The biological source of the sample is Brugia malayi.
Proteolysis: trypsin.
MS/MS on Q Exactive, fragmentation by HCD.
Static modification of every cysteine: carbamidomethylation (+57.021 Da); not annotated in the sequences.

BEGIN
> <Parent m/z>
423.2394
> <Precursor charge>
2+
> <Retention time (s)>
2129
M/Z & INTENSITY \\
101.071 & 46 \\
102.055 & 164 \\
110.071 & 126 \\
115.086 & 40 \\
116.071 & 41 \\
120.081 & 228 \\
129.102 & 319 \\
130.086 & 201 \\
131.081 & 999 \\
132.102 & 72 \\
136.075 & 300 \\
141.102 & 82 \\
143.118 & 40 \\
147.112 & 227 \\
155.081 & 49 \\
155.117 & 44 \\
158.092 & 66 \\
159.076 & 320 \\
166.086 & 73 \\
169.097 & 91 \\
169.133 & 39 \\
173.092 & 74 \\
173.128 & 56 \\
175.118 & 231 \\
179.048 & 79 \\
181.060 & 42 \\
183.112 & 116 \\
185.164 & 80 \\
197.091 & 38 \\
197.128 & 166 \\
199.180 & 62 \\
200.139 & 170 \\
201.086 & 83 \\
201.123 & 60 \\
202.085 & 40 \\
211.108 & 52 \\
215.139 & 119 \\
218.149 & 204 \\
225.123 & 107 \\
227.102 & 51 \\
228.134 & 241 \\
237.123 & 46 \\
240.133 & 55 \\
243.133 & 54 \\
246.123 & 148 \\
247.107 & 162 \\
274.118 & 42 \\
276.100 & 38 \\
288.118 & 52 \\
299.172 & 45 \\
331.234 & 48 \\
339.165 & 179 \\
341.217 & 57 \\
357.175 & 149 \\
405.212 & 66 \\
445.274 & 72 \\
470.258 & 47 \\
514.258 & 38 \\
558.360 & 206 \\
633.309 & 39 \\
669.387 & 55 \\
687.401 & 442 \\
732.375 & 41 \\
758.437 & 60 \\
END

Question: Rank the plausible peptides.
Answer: SAELNIAK
Confidence in the match: 0.99
Other possibilities: none in contention

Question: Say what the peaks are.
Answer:
  147.112 y_1
  218.149 y_2
  331.234 y_3
  445.274 y_4
  558.360 y_5
  687.401 y_6
  758.437 y_7
  159.076 b_2
  288.118 b_3
  129.102 y_1-H2O
  130.086 y_1-NH3
  200.139 y_2-H2O
  201.123 y_2-NH3
  669.387 y_6-H2O
  131.081 a_2
  299.172 internal NIA
  339.165 internal ELN-H2O
  341.217 internal LNI
  357.175 internal ELN
  470.258 internal ELNI
  102.055 immonium E